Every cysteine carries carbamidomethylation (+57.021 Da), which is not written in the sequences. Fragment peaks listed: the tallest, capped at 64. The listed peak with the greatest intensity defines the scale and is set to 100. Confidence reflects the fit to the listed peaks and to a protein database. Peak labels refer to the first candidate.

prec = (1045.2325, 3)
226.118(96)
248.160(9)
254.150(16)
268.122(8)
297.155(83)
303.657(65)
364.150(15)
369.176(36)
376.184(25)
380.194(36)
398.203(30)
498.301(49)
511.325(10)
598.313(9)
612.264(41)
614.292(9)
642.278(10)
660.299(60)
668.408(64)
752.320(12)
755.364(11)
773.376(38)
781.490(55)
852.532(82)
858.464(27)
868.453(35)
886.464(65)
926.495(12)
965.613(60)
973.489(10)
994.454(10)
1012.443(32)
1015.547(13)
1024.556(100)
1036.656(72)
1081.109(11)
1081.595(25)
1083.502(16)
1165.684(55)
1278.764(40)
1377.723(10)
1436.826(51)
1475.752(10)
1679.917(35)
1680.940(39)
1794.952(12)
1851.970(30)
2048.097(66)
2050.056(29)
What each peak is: 248.16 -> y2 +TK, 498.30 -> y4 +HL, 668.41 -> y6 +GL, 781.49 -> y7 +L, 852.53 -> y8 +A, 965.61 -> y9 +L, 1036.66 -> y10 +A, 1165.68 -> y11 +E, 1278.76 -> y12 +L, 1436.83 -> y14 +GT, 1679.92 -> y17 +GGE, 1794.95 -> y18 +D, 1851.97 -> y19 +G, 926.50 -> y19++, 2048.10 -> y21 +PV, 1024.56 -> y21++, 1081.11 -> y22++ +L, 598.31 -> b6, 973.49 -> b9 +FDL, 1015.55 -> y21-H2O++, 226.12 -> internal PQ, 254.15 -> internal PVG, 297.16 -> internal PQA, 364.15 -> internal TFD, 369.18 -> internal PVGD, 376.18 -> internal FDL, 398.20 -> internal PQAT, 660.30 -> internal PQATFD
Plausible peptides: {"SLPQATFDLLPVGDGGEGTLEALALGLHLTK": "99%"}
Modified residues: none; Elemental formula: C141H229N35O45; Theoretical neutral mass: 3132.6707 Da; Intensity explained: 69%; Bond coverage: 16 of 30; Taxon: Streptococcus mutans; Neutral mass: 3132.676 Da; Order taken from the database: S1-T6, F7-L9, P11-V12, G15-E17, G18-T19, G26-L27, H28-L29, T30-K31

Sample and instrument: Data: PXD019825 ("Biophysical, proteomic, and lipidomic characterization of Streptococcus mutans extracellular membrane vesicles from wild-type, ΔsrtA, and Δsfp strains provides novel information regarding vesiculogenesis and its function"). The material is from Streptococcus mutans serotype C. Sample conditions: material: cytoplasmic membrane; medium: Terleckyj defined medium; genotype: wild type. The proteins underwent trypsin digestion. Acquired on Q Exactive HF.